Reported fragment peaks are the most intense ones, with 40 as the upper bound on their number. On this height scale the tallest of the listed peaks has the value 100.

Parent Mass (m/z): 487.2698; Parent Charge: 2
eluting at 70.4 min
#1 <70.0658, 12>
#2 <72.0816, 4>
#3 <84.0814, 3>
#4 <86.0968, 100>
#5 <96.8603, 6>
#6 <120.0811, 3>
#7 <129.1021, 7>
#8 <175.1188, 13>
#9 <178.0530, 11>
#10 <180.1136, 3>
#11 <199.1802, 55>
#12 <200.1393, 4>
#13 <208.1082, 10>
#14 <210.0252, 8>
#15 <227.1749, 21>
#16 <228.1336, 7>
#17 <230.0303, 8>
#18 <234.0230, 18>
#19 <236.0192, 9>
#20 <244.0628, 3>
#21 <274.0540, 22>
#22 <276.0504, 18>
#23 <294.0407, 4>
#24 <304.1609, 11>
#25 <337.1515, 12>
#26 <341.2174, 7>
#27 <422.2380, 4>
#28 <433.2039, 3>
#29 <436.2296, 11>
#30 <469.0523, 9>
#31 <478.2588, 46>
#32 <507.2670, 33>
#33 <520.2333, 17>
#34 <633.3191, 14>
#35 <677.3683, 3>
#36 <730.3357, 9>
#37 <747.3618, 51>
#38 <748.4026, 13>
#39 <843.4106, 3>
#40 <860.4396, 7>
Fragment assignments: y1 +R (175.1188), y2 +E (304.1609), y3 +E (433.2039), y4 +S (520.2333), y5 +L (633.3191), y6 +N (747.3618), y7 +L (860.4396), b2 +LL (227.1749), b3 +N (341.2174), y6-NH3 (730.3357), y7-NH3 (843.4106), a2 (199.1802), prec-H2O++ (478.2588), int. LN-CO (200.1393), int. LN (228.1336), imm. L/I (86.0968)
Matches: {"LLNLSEER": "99%"}
Modified residues: none
Mass error: +1.1 ppm
Backbone bonds with an ion: 7 of 7
Neutral mass: 972.525 Da
Order taken from the database: none

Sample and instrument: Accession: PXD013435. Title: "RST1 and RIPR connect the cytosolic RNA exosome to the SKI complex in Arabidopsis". The sample is from Arabidopsis thaliana. Co-immunoprecipitation proteomics in Arabidopsis flower buds to identify partners of the cytosolic RNA exosome. GFP-tagged RST1, RIPR, RRP41, RRP45B/CER7 and RRP45A were used as baits, compared with control IPs (wild type or free GFP with anti-GFP antibodies, and anti-HA IPs). Recorded for this sample: strain: Col-0; material: flower buds. Digestion protease: trypsin. MS instrument: Q Exactive.